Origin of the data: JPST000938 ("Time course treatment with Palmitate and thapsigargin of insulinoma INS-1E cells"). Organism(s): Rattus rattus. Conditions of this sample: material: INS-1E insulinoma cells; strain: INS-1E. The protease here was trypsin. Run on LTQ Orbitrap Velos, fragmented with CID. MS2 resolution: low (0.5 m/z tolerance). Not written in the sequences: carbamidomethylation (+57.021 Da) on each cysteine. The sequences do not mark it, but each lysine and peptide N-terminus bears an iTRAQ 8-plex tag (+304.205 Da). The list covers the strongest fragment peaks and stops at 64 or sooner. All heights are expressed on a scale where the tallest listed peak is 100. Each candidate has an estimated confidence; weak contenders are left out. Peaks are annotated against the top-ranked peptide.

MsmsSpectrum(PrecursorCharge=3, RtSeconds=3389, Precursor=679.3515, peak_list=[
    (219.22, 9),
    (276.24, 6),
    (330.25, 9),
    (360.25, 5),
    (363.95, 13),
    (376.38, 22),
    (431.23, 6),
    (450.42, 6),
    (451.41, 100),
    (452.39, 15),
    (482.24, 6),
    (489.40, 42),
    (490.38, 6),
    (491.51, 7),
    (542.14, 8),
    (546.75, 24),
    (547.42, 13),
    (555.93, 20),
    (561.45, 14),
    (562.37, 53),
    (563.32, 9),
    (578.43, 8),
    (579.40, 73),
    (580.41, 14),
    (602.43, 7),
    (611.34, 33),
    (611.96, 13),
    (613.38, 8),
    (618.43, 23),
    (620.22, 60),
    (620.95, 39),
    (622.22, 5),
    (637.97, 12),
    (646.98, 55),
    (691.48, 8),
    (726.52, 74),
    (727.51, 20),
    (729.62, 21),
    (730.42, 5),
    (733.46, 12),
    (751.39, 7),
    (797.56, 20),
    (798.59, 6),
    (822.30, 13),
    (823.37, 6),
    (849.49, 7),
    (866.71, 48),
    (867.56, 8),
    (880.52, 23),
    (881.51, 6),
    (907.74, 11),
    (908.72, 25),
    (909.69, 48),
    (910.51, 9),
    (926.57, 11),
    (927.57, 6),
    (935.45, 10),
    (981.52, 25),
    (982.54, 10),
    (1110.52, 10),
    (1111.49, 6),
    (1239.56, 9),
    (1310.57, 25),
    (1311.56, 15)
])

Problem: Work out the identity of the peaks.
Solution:
ion	m/z
y1	451.41
y2	579.40
y3	726.52
y3++	363.95
y4	797.56
y5	926.57
b1	376.38
b2	489.40
b3	618.43
b4	733.46
b5	880.52
b6	981.52
b6++	491.51
b7	1110.52
b7++	555.93
b8	1239.56
b8++	620.22
b9	1310.57
b10++	729.62
y2-H2O	561.45
y2-NH3	562.37
b6-H2O++	482.24
b7-H2O++	546.75
b8-H2O++	611.34
b9-H2O++	646.98
y1 isotope	452.39
b2 isotope	490.38
y2-NH3 isotope	563.32
y2 isotope	580.41
y3 isotope	727.51
y4 isotope	798.59
b5 isotope	881.51
y5 isotope	927.57
b6 isotope	982.54
b7 isotope	1111.49
b9 isotope	1311.56

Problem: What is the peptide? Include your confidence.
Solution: AIEDM(+15.99)TEEAFQK (prob. 0.99)

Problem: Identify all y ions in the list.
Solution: y1, y2, y3, y4 and y5.